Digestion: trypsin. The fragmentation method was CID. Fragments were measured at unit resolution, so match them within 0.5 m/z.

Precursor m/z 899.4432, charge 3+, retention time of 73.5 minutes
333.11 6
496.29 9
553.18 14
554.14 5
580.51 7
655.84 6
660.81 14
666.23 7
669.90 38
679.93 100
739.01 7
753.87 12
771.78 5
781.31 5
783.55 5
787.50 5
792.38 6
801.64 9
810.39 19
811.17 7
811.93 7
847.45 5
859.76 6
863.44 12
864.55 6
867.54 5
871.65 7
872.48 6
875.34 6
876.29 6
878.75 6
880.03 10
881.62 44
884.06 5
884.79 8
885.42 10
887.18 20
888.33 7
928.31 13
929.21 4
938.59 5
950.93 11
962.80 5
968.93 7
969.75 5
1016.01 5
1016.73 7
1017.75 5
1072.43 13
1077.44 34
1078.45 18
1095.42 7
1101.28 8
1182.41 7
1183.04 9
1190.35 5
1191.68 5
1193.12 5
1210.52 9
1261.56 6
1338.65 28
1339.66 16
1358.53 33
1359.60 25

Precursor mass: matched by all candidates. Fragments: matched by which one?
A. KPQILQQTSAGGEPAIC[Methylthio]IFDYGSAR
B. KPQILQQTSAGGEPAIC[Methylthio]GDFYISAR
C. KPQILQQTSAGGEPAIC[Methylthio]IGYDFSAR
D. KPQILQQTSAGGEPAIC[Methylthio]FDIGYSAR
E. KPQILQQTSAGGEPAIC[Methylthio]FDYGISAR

KPQILQQTSAGGEPAIC[Methylthio]FDIGYSAR, option D.

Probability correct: 99%
Peaks accounted for:
333.11 → y_3
496.29 → y_4
553.18 → y_5
554.14 → y_5 isotope
660.81 → b_13-H2O 2+
666.23 → y_6
669.90 → b_13 2+
679.93 → y_12 2+
753.87 → b_15 2+
781.31 → y_7
801.64 → y_15 2+ or b_16-H2O 2+
810.39 → b_16 2+
885.42 → b_17 2+
928.31 → y_8
929.21 → y_8 isotope
1016.01 → b_19 2+
1072.43 → b_20 2+
1077.44 → y_9
1078.45 → y_9 isotope
1095.42 → b_10
1183.04 → b_22 2+
1190.35 → y_10
1191.68 → b_12-H2O
1338.65 → b_13
1339.66 → b_13 isotope
1358.53 → y_12
1359.60 → y_12 isotope